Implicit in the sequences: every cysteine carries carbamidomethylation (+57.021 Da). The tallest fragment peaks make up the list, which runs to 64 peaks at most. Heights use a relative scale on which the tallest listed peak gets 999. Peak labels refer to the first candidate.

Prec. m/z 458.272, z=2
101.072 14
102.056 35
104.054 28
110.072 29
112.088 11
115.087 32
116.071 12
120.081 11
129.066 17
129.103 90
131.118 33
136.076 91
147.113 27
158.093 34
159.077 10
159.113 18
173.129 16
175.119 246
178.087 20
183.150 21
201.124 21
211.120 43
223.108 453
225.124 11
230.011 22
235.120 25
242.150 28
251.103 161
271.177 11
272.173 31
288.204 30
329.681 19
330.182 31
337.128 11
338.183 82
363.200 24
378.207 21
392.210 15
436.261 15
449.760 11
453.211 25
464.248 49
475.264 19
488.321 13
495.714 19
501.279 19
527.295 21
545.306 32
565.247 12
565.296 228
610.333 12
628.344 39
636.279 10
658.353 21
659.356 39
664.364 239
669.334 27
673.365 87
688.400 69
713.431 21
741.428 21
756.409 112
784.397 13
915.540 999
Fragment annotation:
mz,ion
175.119,y1
288.204,y2
488.321,y4
688.400,y6
527.295,b5
628.344,b6
741.428,b7
158.093,y1-17
271.177,y2-17
211.120,b2-17
610.333,b6-18
713.431,a7
449.760,prec-17(2+)
915.540,prec
102.056,Imm-E
112.088,Imm-R-17
Peptide: ARAEVTLR (90%)
PTMs: none | Backbone bonds with an ion: 5 of 7 | Source protein: Eukaryotic translation initiation factor 5B (Eif5b, Q05D44) | Location: 416-423 | Protein's organism: Mus musculus | Observed mass: 914.529 Da

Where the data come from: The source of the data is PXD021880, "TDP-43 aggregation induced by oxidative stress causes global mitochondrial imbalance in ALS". The sample was taken from Mus musculus. The proteins were cleaved with trypsin. Spectra from Q Exactive HF. Fragment peaks have been charge-reduced to 1+ wherever their charge could be determined.